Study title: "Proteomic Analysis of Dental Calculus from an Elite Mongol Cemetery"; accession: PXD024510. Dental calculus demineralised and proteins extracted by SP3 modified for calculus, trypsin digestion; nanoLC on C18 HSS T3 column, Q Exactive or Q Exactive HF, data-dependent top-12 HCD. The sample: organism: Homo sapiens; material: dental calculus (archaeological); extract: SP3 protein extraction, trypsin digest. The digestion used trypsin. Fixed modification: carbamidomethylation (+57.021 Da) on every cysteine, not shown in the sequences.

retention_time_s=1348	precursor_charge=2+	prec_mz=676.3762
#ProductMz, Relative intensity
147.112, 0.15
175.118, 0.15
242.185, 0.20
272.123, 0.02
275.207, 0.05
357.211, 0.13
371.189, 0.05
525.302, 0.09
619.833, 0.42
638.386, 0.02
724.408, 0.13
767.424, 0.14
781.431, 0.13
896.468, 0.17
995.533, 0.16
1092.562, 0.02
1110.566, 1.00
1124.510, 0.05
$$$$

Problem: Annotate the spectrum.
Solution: 147.112: y1+ | 275.207: y2+ | 525.302: y4+ | 638.386: y5+ | 767.424: y6+ | 896.468: y7+ | 995.533: y8+ | 1110.566: y9+ | 619.833: y10++ | 242.185: b2+ | 357.211: b3+ | 1092.562: y9-H2O+

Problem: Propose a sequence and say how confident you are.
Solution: {"IKDVEELSYKK": "99%"}

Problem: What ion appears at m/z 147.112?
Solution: m/z 147.112 is y1+: the last residue (K), charge 1+.

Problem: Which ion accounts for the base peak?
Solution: The peak at m/z 1110.566 comes from y9+, that is, the last 9 residues (DVEELSYKK), charge 1+.